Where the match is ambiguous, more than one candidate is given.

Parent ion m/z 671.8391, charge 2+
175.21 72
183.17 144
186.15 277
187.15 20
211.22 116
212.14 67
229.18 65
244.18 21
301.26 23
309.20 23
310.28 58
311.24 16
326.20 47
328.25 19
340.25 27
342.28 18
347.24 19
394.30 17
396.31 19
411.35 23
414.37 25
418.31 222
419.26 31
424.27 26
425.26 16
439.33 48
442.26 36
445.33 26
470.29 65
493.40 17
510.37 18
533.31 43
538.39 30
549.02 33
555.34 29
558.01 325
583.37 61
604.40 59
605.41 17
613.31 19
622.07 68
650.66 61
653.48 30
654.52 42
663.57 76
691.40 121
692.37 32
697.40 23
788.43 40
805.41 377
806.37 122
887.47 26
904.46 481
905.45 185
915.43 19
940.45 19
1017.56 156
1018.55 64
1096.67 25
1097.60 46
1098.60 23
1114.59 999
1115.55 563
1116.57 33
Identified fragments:
y1 175.21
y3 347.24
y4 418.31
y5 533.31
y6 604.40
y7 691.40
y8 805.41
y9 904.46
y10 1017.56
y11 1114.59
y11^2+ 558.01
y12^2+ 622.07
b2 229.18
b3 326.20
b4 439.33
b5 538.39
y8-NH3 788.43
y9-NH3 887.47
y11-H2O 1096.67
y11-NH3 1097.60
b2-H2O 211.22
b3-NH3 309.20
a4 411.35
y4 isotope 419.26
y6 isotope 605.41
y7 isotope 692.37
y8 isotope 806.37
y9 isotope 905.45
y10 isotope 1018.55
y11-NH3 isotope 1098.60
y11 isotope 1115.55
Peptide candidates:
  [+43.0058]-GKPIVNSADAGDR (prob. 85%)
Calculated mass: 1341.6637 Da | Error: -0.0 ppm | Explained intensity: 76% | Cleavages seen: 11 of 12 | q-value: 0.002 | Order not shown by the fragments: G11-D12

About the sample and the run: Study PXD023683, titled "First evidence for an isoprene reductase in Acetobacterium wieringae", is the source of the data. Experimental condition: organism: enrichment culture (Acetobacterium wieringae and Comamonas sp.); material: cells; medium: H2/bicarbonate minimal medium; treatment: no isoprene; time: 10 days. The proteins had been digested by trypsin. Peptides were fragmented with HCD and the spectra were recorded on Orbitrap Fusion Lumos. Fragments were measured at unit resolution, so match them within 0.5 m/z.